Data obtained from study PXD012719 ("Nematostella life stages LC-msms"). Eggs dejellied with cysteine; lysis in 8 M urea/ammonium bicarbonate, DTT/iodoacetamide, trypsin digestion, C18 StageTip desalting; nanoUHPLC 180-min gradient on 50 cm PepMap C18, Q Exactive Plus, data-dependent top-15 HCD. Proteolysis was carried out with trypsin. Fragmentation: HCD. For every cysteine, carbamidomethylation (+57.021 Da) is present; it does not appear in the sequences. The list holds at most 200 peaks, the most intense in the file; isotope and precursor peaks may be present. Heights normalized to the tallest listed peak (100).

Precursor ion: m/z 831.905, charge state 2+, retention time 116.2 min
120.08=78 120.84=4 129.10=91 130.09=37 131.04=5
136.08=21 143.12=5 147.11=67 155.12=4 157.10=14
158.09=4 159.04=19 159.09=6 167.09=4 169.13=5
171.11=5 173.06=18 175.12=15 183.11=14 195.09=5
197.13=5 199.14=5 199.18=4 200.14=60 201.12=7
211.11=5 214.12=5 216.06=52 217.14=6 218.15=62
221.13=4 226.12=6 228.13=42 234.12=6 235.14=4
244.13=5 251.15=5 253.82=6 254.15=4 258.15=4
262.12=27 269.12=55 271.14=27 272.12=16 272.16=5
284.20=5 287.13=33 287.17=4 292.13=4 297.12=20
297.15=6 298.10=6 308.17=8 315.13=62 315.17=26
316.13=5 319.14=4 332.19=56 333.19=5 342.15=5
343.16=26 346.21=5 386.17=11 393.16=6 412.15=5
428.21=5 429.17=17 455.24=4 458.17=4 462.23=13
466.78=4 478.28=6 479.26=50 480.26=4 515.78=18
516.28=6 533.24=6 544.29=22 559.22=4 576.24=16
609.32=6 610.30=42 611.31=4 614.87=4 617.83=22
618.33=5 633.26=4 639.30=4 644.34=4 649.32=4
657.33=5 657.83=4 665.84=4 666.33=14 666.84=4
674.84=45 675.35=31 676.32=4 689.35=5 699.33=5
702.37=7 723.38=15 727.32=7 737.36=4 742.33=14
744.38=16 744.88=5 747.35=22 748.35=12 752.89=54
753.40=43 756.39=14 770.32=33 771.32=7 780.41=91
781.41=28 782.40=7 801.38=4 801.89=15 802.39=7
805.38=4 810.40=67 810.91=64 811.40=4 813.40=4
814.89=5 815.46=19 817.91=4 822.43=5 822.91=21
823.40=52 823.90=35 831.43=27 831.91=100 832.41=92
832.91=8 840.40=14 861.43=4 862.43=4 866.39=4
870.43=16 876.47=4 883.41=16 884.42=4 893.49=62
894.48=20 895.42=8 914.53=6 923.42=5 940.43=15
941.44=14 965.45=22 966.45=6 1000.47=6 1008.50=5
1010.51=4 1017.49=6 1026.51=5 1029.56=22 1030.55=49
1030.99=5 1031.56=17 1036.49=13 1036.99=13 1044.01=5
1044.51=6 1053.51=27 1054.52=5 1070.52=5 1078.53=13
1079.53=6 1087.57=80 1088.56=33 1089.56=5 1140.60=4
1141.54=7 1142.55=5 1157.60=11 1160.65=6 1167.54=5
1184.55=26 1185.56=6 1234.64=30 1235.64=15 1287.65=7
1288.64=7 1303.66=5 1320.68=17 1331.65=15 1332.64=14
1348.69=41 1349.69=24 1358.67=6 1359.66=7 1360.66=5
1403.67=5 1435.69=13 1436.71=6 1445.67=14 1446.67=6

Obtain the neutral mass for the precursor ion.
Evaluating 2 × (m/z − 1.00728) gives 1661.795 Da.

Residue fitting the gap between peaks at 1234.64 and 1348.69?
Taking the difference yields 114.05, in agreement with asparagine (N), residue mass 114.04.

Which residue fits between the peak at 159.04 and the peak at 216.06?
They sit 57.02 apart, and that matches glycine (G) (residue mass 57.02).

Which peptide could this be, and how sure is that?
[Carbamyl]-DGVNFGHLGLMFNAK [0.85]

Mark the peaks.
120.08,imm(F)
129.10,y1-H2O
130.09,y1-NH3
131.04,a1
143.12,LG-CO internal
147.11,y1
157.10,GV internal
159.04,b1
167.09,GH-CO internal
171.11,LG internal
195.09,GH internal
200.14,y2-H2O
201.12,y2-NH3
214.12,VN internal
216.06,b2
218.15,y2
234.12,NF-CO internal
251.15,HL internal
262.12,NF internal
271.14,GVN internal
284.20,LGL internal
287.13,a3
297.12,b3-H2O
308.17,GHL internal
315.13,b3
315.17,y3-NH3
316.13,b3 isotope
319.14,NFG internal
332.19,y3
333.19,y3 isotope
393.16,MFN internal
412.15,b4-NH3
429.17,b4
455.24,FGHL internal
462.23,y4-NH3
479.26,y4
480.26,y4 isotope
515.78,y9++
516.28,y9++ isotope
544.29,y10++
559.22,b5-NH3
576.24,b5
609.32,y11-NH3++
610.30,y5
611.31,y5 isotope
617.83,y11++
618.33,y11++ isotope
633.26,b6
666.33,y12-NH3++
666.84,y12-NH3++ isotope
674.84,y12++
675.35,y12++ isotope
723.38,y6
742.33,a7
744.38,y14-NH3++
744.88,y14-NH3++ isotope
752.89,y14++
753.40,y14++ isotope
770.32,b7
771.32,b7 isotope
780.41,y7
781.41,y7 isotope
822.91,p-H2O++
823.40,p-NH3++
823.90,p-NH3++ isotope
831.91,p++
832.41,p++ isotope
832.91,p++ 2nd isotope
876.47,y8-NH3
883.41,b8
893.49,y8
940.43,b9
1030.55,y9
1031.56,y9 isotope
1036.49,b10-NH3
1053.51,b10
1087.57,y10
1088.56,y10 isotope
1184.55,b11
1234.64,y11
1235.64,y11 isotope
1331.65,y12-NH3
1348.69,y12
1349.69,y12 isotope
1445.67,b13
1446.67,b13 isotope

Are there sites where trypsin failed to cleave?
The peptide contains none.

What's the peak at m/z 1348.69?
The signal at m/z 1348.69 corresponds to y12, namely the last 12 residues (NFGHLGLMFNAK), charge 1+.

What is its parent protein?
3-keto-disaccharide hydrolase domain-containing protein (NEMVEDRAFT_v1g246689, A7SQ30), residues 265 to 279.

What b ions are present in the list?
b1, b2, b3, b4, b5, b6, b7, b8, b9, b10, b11 and b13.